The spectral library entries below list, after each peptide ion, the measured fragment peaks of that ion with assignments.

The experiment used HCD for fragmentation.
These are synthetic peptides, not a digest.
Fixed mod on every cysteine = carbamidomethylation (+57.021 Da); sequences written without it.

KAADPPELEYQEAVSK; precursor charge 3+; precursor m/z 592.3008
709.352[100] = b(7)+; 824.416[99] = y(7)+; 661.352[55] = y(6)+; 951.479[54] = b(9)+; 476.243[50] = b(9)++;
822.436[48] = b(8)+; 953.460[46] = y(8)+; 412.711[42] = y(7)++; 533.294[40] = y(5)+; 234.145[35] = y(2)+;
386.203[32] = b(4)+; 136.076[31] = immonium Y; 557.775[22] = b(10)++; 483.256[20] = b(5)+; 721.844[18] = b(13)++;
695.350[16] = y(12)++; 686.326[16] = b(12)++; 411.722[16] = b(8)++; 586.304[15]; 404.251[14] = y(4)+;
533.775[14] = y(9)++; 333.214[14] = y(3)+; 1066.544[13] = y(9)+; 355.180[13] = b(7)++; 644.325[13] = y(6)-NH3+;
129.102[12] = y(1)-H2O+; 566.282[12] = int PPELE; 290.658[12] = b(6)++; 534.287[12]; 585.657[12];
243.134[12] = int EL; 771.377[10] = b(14)++; 621.802[10] = b(11)++; 583.297[9]; 582.790[9];
935.451[8] = y(8)-H2O+; 147.113[8] = y(1)+; 292.129[8] = int YQ; 368.192[7] = b(4)-H2O+; 583.831[7];
331.179[6] = y(6)++; 477.237[6] = y(8)++; 1114.527[6]; 324.156[6] = int PPE; 586.952[6];
527.290[5]; 340.199[5]; 215.139[5] = int EL-CO; 937.397[5]; 573.292[5];
467.237[4] = b(9)-H2O++; 933.468[4] = b(9)-H2O+; 524.767[4] = y(9)-H2O++; 404.197[4] = y(7)-NH3++; 643.344[4] = y(6)-H2O+;
814.886[4]; 570.298[4]; 580.302[4]; 571.287[4]; 807.390[4] = y(7)-NH3+;
646.821[4] = y(11)++; 515.290[4]; 806.395[4]; 216.134[4] = y(2)-H2O+; 772.403[4];
120.080[3]; 313.187[3]; 572.960[3]; 403.162[3] = int EYQ-H2O; 469.199[3];
773.425[3]; 437.239[3] = int PPEL; 603.245[3]; 271.177[3] = b(3)+; 322.174[3] = y(6)-H2O++;
871.459[3]; 570.625[3]; 341.182[3]; 421.172[3] = int EYQ; 397.724[3];
772.924[3]; 744.374[3]; 242.150[3]; 258.109[3] = int QE; 564.290[3];
1195.590[3] = y(10)+; 507.276[3]; 723.389[3]; 548.276[3]; 711.348[3];
388.718[3]; 942.501[3]; 275.103[3]; 677.817[3] = b(12)-NH3++; 467.747[3];
762.377[3] = b(14)-H2O++; 227.103[3] = int PE; 804.422[3] = b(8)-H2O+; 580.628[3]; 815.409[3]
Assignment confidence: 99%

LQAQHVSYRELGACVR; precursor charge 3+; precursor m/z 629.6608
823.415[100] = y(14)++; 597.306[46]; 129.102[35]; 723.868[31] = y(12)++; 242.150[25] = b(2)+;
617.981[22]; 788.399[21] = y(13)++ iso1; 605.804[20] = y(10)++; 531.303[19]; 787.896[18] = y(13)++;
655.337[18] = y(11)++; 586.293[17]; 147.113[17]; 689.329[16]; 549.281[15] = y(14)+++;
585.961[13]; 493.752[13]; 986.498[12]; 776.361[12]; 567.305[11];
175.119[11] = y(1)+; 620.796[11]; 272.106[10]; 544.281[10]; 887.952[9] = y(15)++ iso1;
131.118[9]; 591.967[9] = y(15)+++; 731.345[8]; 136.076[8] = immonium Y; 620.294[8];
225.123[8] = b(2)-NH3+; 811.420[8]; 190.053[7]; 623.986[7] = precursor-NH3+++; 244.165[7];
623.308[7]; 764.850[7]; 588.302[7]; 199.181[6]; 876.412[6];
130.086[6]; 623.623[6]; 887.445[6] = y(15)++; 541.297[6]; 548.911[6];
1032.498[6]; 562.285[6]; 677.821[5]; 227.175[5]; 614.316[5];
482.915[5]; 120.081[5]; 623.945[5]; 617.283[5]; 240.134[5];
636.324[5]; 313.187[5] = b(3)+; 452.287[4]; 457.264[4]; 173.128[4];
442.230[4]; 673.828[4]; 169.097[4]; 783.920[4]; 820.376[4];
186.124[4]; 594.604[4]; 878.929[4] = y(15)-NH3++; 814.903[4] = y(14)-NH3++; 693.849[4];
779.386[4] = y(13)-NH3++; 1029.478[4]; 217.081[4]; 871.456[4]; 532.277[4];
721.336[4]; 621.340[4]; 199.108[4]; 1068.554[4]; 201.123[4];
230.078[4]; 173.092[4]; 526.279[4]; 620.337[4]; 110.071[4] = immonium H;
730.380[3]; 520.261[3]; 601.285[3]; 211.144[3]; 227.103[3];
677.374[3] = b(6)+; 603.304[3]; 943.497[3]; 869.894[3]; 604.287[3];
171.113[3]; 133.043[3] = immonium C(cam); 183.149[3]; 893.429[3]; 611.338[3]
Assignment confidence: 99%